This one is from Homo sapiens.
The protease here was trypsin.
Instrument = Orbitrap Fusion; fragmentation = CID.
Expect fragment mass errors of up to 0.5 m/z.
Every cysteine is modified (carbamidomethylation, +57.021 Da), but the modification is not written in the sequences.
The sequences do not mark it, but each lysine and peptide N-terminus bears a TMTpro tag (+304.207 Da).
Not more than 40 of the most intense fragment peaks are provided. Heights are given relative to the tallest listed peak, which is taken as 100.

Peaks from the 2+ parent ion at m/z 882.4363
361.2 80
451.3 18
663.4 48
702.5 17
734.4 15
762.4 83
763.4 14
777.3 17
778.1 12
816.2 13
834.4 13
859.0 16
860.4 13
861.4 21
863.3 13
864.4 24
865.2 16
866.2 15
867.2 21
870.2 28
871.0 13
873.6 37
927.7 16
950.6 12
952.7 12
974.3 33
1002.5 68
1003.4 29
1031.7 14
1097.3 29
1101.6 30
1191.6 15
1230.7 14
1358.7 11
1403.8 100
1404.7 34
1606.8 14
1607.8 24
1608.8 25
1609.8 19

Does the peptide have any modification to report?
Negative.

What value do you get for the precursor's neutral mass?
By the relation M = (m/z − 1.00728) × 2, M is 1762.858 Da.

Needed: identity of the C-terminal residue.
Arginine, i.e. R.

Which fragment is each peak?
361.2 y2 +WR; 1002.5 y8; 1101.6 y9 +V; 1230.7 y10 +E; 1358.7 y11 +Q; 663.4 b3 +TQE; 762.4 b4 +V; 1031.7 b7 +PTA; 1191.6 b8 +C; 1403.8 b10 +PD; 873.6 precursor-H2O^2+; 763.4 b4 13C; 1003.4 y8 13C; 1404.7 b10 13C

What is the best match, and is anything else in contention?
TQEVPTACPDWR [near certain, 99%]

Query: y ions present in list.
y2, y8, y9, y10 and y11.

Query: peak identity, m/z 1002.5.
The peak at m/z 1002.5 is y8: the last 8 residues (PTACPDWR), charge 1+.

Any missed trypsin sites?
It has none.